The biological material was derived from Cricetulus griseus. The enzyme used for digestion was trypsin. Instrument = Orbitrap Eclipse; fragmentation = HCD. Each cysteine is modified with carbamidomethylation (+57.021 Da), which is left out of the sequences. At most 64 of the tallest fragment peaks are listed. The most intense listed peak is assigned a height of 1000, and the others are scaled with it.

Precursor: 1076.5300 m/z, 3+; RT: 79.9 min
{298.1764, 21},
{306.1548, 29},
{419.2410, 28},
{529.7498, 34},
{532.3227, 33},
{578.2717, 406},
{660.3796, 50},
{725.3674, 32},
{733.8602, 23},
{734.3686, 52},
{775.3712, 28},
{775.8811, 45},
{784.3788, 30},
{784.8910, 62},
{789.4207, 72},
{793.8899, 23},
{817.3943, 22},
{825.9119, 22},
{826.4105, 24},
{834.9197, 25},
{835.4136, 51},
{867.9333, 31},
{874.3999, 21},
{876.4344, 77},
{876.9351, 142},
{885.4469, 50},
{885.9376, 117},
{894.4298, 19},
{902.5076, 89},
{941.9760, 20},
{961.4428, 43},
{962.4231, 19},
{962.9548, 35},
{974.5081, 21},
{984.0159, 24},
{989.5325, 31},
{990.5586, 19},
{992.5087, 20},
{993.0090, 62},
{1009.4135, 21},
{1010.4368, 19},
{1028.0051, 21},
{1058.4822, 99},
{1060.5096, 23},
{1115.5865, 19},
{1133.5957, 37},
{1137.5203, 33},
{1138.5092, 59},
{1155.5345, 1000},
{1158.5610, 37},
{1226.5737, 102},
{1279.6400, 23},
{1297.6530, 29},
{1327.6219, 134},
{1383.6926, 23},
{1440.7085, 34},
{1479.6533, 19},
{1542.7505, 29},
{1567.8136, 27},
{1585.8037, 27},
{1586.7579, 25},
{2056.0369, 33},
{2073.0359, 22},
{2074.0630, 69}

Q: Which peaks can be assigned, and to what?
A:
ion	m/z
y9	874.3999
y10	961.4428
y11	1058.4822
y11²⁺	529.7498
y12	1155.5345
y12²⁺	578.2717
y13	1226.5737
y14	1327.6219
y15	1440.7085
b3	306.1548
b4	419.2410
b5	532.3227
b6	660.3796
b7	789.4207
b8	902.5076
b9	989.5325
b11	1133.5957
b13	1383.6926
b15	1585.8037
b17²⁺	894.4298
b20	2073.0359
y12-H2O	1137.5203
y12-NH3	1138.5092
b11-H2O	1115.5865
b12-NH3	1279.6400
b14-H2O²⁺	733.8602
b14-NH3²⁺	734.3686
b15-H2O²⁺	784.3788
b15-NH3²⁺	784.8910
b16-H2O²⁺	834.9197
b16-NH3²⁺	835.4136
b17-H2O²⁺	885.4469
b17-NH3²⁺	885.9376
b18-H2O²⁺	941.9760
b19-H2O²⁺	992.5087
b19-NH3²⁺	993.0090
b20-NH3	2056.0369
b20-H2O²⁺	1028.0051

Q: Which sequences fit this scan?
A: PAHILQEISGSYSTTTTITAPPSGGQQNGGEK
Estimated confidence: almost certain

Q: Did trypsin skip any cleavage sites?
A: No, none.